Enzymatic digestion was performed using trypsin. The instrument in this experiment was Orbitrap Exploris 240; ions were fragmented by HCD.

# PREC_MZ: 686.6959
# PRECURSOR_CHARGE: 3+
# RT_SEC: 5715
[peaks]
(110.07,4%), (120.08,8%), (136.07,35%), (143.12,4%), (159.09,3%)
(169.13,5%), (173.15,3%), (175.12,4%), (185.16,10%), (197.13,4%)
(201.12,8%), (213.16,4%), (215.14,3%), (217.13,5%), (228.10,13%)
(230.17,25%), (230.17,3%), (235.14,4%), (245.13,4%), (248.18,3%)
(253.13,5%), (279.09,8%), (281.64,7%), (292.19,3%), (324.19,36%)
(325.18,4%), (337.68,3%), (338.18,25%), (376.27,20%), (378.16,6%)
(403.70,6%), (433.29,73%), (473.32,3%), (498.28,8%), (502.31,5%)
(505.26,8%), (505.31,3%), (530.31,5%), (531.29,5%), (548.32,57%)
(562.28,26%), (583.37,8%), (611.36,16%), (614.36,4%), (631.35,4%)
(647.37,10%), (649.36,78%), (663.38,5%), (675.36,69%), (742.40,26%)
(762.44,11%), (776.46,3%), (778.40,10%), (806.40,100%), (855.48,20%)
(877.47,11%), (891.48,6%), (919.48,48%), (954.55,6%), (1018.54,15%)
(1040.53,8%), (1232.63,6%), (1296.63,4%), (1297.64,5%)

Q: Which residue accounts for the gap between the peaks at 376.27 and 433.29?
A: Delta = 57.02; match: glycine (G) (residue mass 57.02).

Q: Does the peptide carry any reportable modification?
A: Yes. To be listed: a TMT 6/10/11-plex tag on the N-terminus, oxidation on M3, deamidation on N13 and a TMT 6/10/11-plex tag on K15.

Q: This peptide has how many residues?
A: Residues: 15.

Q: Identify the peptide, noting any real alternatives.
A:
1. [TMT6plex]-GAM[Oxidation]GIMLVYDITN[Deamidated]GK[TMT6plex]	0.99

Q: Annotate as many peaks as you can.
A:
imm(Y): 136.07
LV-CO internal: 185.16
IT-H2O internal: 197.13
LV internal: 213.16
IT internal: 215.14
IM-CO internal: 217.13
intact tag: 230.17
IM internal: 245.13
YD internal: 279.09
y4++: 325.18
y1+: 376.27
VYD internal: 378.16
y2+: 433.29
b4-CH4SO+: 498.28
b3+: 505.26
y3-H2O+: 530.31
y3-NH3+: 531.29
y3+: 548.32
b4+: 562.28
b5-CH4SO+: 611.36
y4-H2O+: 631.35
a5+: 647.37
y4+: 649.36
b5+: 675.36
b6-CH4SO+: 742.40
y5+: 762.44
a6+: 778.40
b6+: 806.40
b7-CH4SO+: 855.48
y6+: 877.47
a7+: 891.48
b7+: 919.48
b8-CH4SO+: 954.55
b8+: 1018.54
y7+: 1040.53
b10-CH4SO+: 1232.63
b10+: 1296.63
b10+ isotope: 1297.64

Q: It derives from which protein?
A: Ras-related protein Rab-10 (Rab10, P61027), residues 81 to 95.